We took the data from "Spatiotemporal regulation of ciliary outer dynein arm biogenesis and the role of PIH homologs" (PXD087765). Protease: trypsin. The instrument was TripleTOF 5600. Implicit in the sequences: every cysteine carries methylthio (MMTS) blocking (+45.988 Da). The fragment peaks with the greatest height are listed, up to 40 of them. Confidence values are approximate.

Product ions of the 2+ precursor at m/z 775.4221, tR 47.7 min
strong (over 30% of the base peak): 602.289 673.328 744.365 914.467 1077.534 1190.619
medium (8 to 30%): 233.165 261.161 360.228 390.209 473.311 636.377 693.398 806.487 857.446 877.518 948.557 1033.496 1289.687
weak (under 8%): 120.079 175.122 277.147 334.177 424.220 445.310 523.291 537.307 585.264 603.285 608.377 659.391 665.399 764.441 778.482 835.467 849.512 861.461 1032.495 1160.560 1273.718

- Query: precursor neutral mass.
  Subtract 1.00728 from the m/z and multiply the result by 2: 1548.830 Da.

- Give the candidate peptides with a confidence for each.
  * FLVLYGIAAPDSQR (prob. 99%)

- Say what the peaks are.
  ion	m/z
y1+	175.122
y3+	390.209
y5+	602.289
y6+	673.328
y7+	744.365
y8+	857.446
y9+	914.467
y10+	1077.534
y11+	1190.619
y12+	1289.687
b2+	261.161
b3+	360.228
b4+	473.311
b5+	636.377
b6+	693.398
b7+	806.487
b8+	877.518
b9+	948.557
y5-NH3+	585.264
a2+	233.165
a5+	608.377
a6+	665.399
a7+	778.482
internal-LYG	334.177
imm(F)	120.079
y5+ 13C	603.285

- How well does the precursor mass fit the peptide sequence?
  The calculated m/z is 775.4223, so the error is -0.2 ppm.

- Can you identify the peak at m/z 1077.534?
  The annotation at m/z 1077.534 is y10+, which stands for the last 10 residues (YGIAAPDSQR), charge 1+.